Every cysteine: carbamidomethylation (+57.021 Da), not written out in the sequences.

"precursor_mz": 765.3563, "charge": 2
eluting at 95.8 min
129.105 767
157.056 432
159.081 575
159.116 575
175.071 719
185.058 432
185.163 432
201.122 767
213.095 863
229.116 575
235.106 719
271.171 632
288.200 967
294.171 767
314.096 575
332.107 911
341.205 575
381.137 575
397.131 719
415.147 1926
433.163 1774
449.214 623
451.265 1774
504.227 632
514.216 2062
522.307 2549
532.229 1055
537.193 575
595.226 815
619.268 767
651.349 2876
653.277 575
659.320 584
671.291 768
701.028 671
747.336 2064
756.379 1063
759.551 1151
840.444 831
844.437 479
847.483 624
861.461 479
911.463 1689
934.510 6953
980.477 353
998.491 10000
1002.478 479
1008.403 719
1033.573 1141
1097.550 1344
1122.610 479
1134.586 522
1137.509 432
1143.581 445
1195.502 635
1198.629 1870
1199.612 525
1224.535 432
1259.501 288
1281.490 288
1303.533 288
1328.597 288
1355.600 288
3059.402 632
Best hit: SDETVSM[Oxidation]IEAYLR - 0.90
Modifications: oxidation on M7
Elemental formula: C64H104N16O25S
Precursor error: -6.5 ppm
Bonds covered: 9 of 12
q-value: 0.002
Measured neutral mass: 1528.698 Da
Order not shown by the fragments: S1-E3, M7-I8
Peak identities: 175.07 = a2, 185.06 = b2-H2O, 201.12 = internal TV, 235.11 = internal AY, 271.17 = y2-NH3, 288.20 = y2, 314.10 = b3-H2O, 332.11 = b3, 415.15 = b4-H2O, 433.16 = b4, 451.27 = y3, 504.23 = a5, 514.22 = b5-H2O, 522.31 = y4, 532.23 = b5, 619.27 = b6, 651.35 = y5, 911.46 = y7, 980.48 = y8-H2O, 998.49 = y8, 1008.40 = b9, 1097.55 = y9, 1198.63 = y10, 1355.60 = b12

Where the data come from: Recorded for this sample: organism: Hordeum vulgare; strain: Golden Promise; material: embryo; extract: phosphopeptide enrichment (HAMMOC, titania). Cleaved with trypsin. Instrument used: TripleTOF 5600.